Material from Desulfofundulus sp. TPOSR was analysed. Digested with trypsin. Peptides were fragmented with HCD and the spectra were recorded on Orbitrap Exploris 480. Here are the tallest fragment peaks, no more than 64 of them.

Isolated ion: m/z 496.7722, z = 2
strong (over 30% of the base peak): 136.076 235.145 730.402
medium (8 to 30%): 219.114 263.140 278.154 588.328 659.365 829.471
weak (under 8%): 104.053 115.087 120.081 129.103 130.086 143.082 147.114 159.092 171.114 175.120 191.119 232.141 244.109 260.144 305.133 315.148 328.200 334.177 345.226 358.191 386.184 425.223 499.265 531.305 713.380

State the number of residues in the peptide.
A total of 9 residues.

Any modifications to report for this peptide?
No, none to report.

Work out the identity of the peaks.
- 115.087: internal-AA-CO
- 136.076: Y immonium
- 143.082: internal-AA
- 159.092: W immonium
- 171.114: internal-VA
- 175.120: y1
- 232.141: y2
- 235.145: a2
- 244.109: internal-GW
- 263.140: b2
- 315.148: internal-AGW
- 328.200: y3-NH3
- 334.177: b3
- 345.226: y3
- 386.184: internal-AAGW
- 531.305: y4
- 588.328: y5
- 659.365: y6
- 713.380: y7-NH3
- 730.402: y7
- 829.471: y8

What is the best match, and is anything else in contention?
#1 YVAAGWLGR	99%